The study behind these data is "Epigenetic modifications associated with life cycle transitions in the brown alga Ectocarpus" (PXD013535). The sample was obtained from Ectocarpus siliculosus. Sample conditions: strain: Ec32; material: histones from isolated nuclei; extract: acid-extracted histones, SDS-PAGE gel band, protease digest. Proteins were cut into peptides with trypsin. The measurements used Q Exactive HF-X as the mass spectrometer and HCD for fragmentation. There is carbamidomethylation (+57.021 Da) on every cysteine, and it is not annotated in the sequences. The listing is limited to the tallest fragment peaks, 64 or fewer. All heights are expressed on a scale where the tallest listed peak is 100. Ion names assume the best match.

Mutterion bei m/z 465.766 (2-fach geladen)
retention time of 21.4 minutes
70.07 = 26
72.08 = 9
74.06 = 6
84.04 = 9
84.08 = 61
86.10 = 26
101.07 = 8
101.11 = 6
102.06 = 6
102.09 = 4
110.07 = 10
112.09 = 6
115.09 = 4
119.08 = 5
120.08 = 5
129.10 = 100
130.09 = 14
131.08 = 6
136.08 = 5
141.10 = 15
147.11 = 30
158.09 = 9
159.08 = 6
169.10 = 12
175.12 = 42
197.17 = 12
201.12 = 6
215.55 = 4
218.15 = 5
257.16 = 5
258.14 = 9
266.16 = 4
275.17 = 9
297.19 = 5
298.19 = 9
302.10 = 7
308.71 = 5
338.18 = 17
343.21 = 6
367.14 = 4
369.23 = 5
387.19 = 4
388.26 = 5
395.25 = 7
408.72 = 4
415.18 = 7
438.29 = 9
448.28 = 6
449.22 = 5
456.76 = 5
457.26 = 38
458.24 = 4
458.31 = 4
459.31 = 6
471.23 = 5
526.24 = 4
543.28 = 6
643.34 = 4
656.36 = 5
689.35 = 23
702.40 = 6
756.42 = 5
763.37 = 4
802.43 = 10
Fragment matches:
m/z 84.04: imm(E-H2O)
m/z 84.08: imm(K-NH3)
m/z 86.10: imm(L/I)
m/z 101.07: imm(Q)
m/z 101.11: a1
m/z 102.06: imm(E)
m/z 129.10: y1-H2O
m/z 130.09: y1-NH3
m/z 147.11: y1
m/z 257.16: y2-H2O
m/z 258.14: y2-NH3
m/z 275.17: y2
m/z 302.10: int GED
m/z 388.26: y3
m/z 415.18: int IGED
m/z 456.76: parent-H2O²⁺
m/z 457.26: parent-NH3²⁺
m/z 543.28: b5
m/z 656.36: b6
m/z 689.35: y6
m/z 802.43: y7
Putative peptide: KIGEDIQK, 99%
Theoretical neutral mass: 929.5182 Da | Explained intensity: 54% | Cleavages seen: 5 of 7 | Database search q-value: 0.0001 | Taxon: Ectocarpus siliculosus | Stretches of unproven order: G3-D5